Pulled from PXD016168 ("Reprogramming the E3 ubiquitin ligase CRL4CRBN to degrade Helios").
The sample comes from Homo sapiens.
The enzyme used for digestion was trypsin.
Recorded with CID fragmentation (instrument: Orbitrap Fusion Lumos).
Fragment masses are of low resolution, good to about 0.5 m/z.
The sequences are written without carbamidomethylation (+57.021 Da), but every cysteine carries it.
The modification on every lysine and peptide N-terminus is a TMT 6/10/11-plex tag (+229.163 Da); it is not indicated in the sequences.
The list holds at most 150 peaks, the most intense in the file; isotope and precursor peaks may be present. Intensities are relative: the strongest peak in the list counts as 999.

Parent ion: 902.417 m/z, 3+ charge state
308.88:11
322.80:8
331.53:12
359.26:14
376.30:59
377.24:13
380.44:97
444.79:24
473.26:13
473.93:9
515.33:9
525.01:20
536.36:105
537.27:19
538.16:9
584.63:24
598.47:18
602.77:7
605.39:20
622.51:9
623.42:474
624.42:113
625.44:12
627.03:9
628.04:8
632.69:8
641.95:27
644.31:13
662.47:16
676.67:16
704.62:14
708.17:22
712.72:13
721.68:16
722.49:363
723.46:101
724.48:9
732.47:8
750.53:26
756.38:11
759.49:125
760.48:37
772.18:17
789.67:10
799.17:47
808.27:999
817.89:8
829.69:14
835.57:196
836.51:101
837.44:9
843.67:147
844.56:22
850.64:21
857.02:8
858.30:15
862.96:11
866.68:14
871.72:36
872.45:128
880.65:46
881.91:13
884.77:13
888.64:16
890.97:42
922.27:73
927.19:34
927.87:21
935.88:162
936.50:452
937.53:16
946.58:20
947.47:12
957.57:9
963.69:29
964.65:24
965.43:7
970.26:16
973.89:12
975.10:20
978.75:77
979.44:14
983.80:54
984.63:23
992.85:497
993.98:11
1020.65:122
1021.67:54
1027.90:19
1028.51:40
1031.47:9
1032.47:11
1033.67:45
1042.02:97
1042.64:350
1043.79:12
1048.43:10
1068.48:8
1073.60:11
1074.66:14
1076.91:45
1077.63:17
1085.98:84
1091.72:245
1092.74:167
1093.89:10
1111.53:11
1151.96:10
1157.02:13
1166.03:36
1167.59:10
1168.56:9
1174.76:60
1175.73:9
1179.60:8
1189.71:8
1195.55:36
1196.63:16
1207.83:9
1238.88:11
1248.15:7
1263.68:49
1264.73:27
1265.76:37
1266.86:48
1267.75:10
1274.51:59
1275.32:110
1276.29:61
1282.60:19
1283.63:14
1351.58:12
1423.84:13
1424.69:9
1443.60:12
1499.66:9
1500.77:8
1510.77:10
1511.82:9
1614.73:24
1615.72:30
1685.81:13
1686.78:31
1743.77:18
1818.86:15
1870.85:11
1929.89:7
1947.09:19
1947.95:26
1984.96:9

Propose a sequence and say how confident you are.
{"EREDECFSCGDAGQLVSCK": "very high, 99%"}

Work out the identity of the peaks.
376.30 → y1
536.36 → y2
623.42 → y3
722.49 → y4
835.57 → y5
963.69 → y6
1020.65 → y7
1091.72 → y8
1263.68 → y10
759.49 → b4
380.44 → b4++
444.79 → b5++
525.01 → b6++
1195.55 → b7
641.95 → b8++
750.53 → b10++
1614.73 → b11
808.27 → b11++
843.67 → b12++
935.88 → b14++
992.85 → b15++
1042.02 → b16++
605.39 → y3-H2O
946.58 → y6-NH3
377.24 → y1 13C
537.27 → y2 13C
624.42 → y3 13C
723.46 → y4 13C
760.48 → b4 13C
836.51 → y5 13C
947.47 → y6-NH3 13C
1021.67 → y7 13C
1092.74 → y8 13C
1196.63 → b7 13C
1264.73 → y10 13C